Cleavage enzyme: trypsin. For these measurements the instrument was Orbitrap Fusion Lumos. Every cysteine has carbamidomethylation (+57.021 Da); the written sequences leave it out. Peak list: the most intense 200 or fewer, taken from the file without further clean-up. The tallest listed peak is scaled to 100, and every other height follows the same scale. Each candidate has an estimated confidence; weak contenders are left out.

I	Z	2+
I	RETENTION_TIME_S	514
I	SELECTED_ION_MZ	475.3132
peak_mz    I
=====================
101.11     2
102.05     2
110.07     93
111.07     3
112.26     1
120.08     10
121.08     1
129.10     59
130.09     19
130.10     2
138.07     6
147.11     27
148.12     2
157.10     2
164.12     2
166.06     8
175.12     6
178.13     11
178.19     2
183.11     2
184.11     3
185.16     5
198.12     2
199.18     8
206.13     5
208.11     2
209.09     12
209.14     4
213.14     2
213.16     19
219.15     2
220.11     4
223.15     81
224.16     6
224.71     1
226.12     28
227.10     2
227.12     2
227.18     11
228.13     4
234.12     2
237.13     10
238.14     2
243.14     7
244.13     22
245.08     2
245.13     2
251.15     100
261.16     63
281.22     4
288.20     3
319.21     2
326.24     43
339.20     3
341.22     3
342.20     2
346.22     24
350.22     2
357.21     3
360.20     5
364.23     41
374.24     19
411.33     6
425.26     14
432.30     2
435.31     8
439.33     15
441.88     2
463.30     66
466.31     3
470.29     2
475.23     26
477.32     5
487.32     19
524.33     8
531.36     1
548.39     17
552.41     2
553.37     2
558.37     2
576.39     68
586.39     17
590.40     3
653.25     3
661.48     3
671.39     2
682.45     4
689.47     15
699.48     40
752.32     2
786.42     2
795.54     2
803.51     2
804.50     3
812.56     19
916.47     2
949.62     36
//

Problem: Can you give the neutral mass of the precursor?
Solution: 948.612 Da, the result of (m/z minus 1.00728) times 2.

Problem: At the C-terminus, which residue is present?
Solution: Lysine, written K.

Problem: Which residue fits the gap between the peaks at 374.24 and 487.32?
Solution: The difference is 113.08, which corresponds to leucine or isoleucine (L/I), residue mass 113.08.

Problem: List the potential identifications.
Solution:
#1 HLIVLINK (0.99)

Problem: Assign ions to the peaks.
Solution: 147.11 is y1 | 261.16 is y2 | 374.24 is y3 | 487.32 is y4 | 586.39 is y5 | 699.48 is y6 | 812.56 is y7 | 251.15 is b2 | 364.23 is b3 | 463.30 is b4 | 576.39 is b5 | 689.47 is b6 | 803.51 is b7 | 129.10 is y1-H2O | 130.09 is y1-NH3 | 243.14 is y2-H2O | 244.13 is y2-NH3 | 357.21 is y3-NH3 | 682.45 is y6-NH3 | 795.54 is y7-NH3 | 346.22 is b3-H2O | 558.37 is b5-H2O | 223.15 is a2 | 435.31 is a4 | 548.39 is a5 | 661.48 is a6 | 466.31 is precursor-H2O++ | 949.62 is precursor | 185.16 is int(IV-CO) | 199.18 is int(LI-CO) | 213.16 is int(IV) | 227.18 is int(LI) | 228.13 is int(IN) | 326.24 is int(LIV) | 341.22 is int(LIN) | 439.33 is int(LIVL) | 101.11 is imm K | 110.07 is imm H | 111.07 is imm H M+1 | 130.10 is y1-H2O M+1 | 148.12 is y1 M+1 | 224.16 is a2 M+1 | 245.13 is y2-NH3 M+1

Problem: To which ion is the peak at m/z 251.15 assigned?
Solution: The ion at m/z 251.15 is b2, corresponding to the first 2 residues (HL), charge 1+.